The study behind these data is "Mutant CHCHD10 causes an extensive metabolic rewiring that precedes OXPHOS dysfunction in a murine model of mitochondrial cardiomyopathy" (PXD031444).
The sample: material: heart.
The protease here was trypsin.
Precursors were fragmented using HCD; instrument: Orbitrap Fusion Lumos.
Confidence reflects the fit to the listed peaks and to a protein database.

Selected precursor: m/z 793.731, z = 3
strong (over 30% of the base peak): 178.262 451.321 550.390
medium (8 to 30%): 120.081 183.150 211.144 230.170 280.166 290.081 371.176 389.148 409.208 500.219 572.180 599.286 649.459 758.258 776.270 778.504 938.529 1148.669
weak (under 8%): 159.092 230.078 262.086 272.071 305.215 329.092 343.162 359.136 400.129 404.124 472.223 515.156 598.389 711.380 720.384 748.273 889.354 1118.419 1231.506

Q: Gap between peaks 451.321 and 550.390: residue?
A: Peak-to-peak difference 99.069; matches valine (V), residue mass 99.068.

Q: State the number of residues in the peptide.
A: 18 amino acid residues.

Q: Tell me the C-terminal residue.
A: K, lysine.

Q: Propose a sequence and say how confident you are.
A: EC(cam)GADGWINDIPLC(cam)EVVK(tmtpro) (confidence 99%)

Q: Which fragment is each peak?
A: y1 451.321 | y2 550.390 | internal-IP-CO 183.150 | y3 649.459 | internal-PLC(cam)E 500.219 | b2 290.081 | internal-PLC(cam) 371.176 | internal-IP 211.144 | y4 778.504 | b7 776.270 | internal-PLC(cam)EV 599.286 | y5 938.529 | b7-H2O 758.258 | b6-H2O 572.180 | y7 1148.669 | internal-C(cam)EV 389.148 | a2 262.086 | internal-C(cam)GAD 404.124 | internal-ND 230.078 | b10 1118.419 | imm(W) 159.092 | b2-H2O 272.071 | b4-H2O 400.129 | b8 889.354 | b5-H2O 515.156 | b3-H2O 329.092 | internal-IND 343.162 | internal-DGWI 472.223 | a7 748.273 | intact tag 305.215 | internal-DGW 359.136 | b11 1231.506

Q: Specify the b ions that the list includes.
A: b2, b7, b8, b10 and b11.

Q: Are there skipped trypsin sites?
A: No site was missed.

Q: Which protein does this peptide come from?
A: Complement factor H (Cfh, P06909), residues 128 to 145.

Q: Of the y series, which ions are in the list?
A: y1, y2, y3, y4, y5 and y7.